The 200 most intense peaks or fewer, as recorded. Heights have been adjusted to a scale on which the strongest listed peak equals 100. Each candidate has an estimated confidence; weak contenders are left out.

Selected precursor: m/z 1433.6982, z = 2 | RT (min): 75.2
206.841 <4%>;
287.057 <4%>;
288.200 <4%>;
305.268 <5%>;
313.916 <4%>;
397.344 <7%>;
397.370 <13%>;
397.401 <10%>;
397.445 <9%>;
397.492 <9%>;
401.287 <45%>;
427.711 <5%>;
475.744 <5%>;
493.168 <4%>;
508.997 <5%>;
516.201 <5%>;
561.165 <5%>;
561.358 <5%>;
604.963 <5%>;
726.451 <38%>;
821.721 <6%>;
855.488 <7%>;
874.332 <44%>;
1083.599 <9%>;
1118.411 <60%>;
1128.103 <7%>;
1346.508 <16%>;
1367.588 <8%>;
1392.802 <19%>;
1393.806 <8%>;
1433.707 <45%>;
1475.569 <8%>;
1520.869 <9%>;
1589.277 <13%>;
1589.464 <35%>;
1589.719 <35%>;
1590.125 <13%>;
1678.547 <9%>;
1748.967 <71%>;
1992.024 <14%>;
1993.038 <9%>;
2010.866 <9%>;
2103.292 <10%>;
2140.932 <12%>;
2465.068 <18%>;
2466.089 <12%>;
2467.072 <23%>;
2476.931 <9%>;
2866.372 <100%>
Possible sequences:
- [Acetyl]-MEGNREDEDVEQPVLVEEPLDLIR | probable
Chemical formula: C121H196N32O46S
Explained intensity: 53%
Backbone bonds with an ion: 9 of 23
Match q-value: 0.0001
Protein's organism: Schistosoma mansoni
Residues whose order the peaks leave open: M1-D7, E8-D9, V10-E11, P13-L15, V16-E17, P19-D21, I23-R24
Marked peaks:
- 288.200: y2
- 401.287: y3
- 726.451: y6
- 855.488: y7
- 874.332: b7
- 1083.599: y9
- 1118.411: b9
- 1346.508: b11
- 1392.802: y12
- 1393.806: y12 M+1
- 1520.869: y13
- 1748.967: y15
- 2140.932: b18
- 2866.372: precursor

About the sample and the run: Sample: Schistosoma mansoni. Recorded for this sample: material: esophageal fragment; time: adult, 45 days after mouse infection. The peptides come from proteins digested with trypsin.